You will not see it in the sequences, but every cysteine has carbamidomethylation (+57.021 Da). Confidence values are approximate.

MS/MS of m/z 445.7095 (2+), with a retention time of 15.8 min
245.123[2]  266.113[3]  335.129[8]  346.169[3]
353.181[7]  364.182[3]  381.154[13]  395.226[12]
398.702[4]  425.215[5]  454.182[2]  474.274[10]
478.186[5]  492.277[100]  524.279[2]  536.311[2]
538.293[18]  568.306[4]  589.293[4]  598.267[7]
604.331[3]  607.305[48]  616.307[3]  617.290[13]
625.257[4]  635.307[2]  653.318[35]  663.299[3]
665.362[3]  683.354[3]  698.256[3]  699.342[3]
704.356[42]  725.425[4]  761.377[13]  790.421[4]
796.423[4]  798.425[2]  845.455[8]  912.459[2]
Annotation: b3-H2O = 266.113, y3 = 395.226, b5-H2O = 478.186, y4 = 492.277, y5-H2O = 589.293, y5 = 607.305, b6-H2O = 625.257, y6 = 704.356, y7 = 761.377
Candidates, best first: {"EGPDPFTK": "firm, 99%"}
Modifications: none | Molecular formula: C40H59N9O14 | Calculated monoisotopic mass: 889.4181 Da | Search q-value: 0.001 | Source protein: Uncharacterized protein (PDIGIT_LOCUS6333, A0A9W4UC46) | Species: Periconia digitata | Observed mass: 889.404 Da | Cleavage: one end was not made by the enzyme | Residues whose order the peaks leave open: F6-K8

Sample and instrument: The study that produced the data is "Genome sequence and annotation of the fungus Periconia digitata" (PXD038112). The origin of the sample is Periconia digitata. Experimental condition: strain: Y3 (CNCM I-4278); material: mycelium. The digest was prepared with trypsin. Instrument: timsTOF Pro.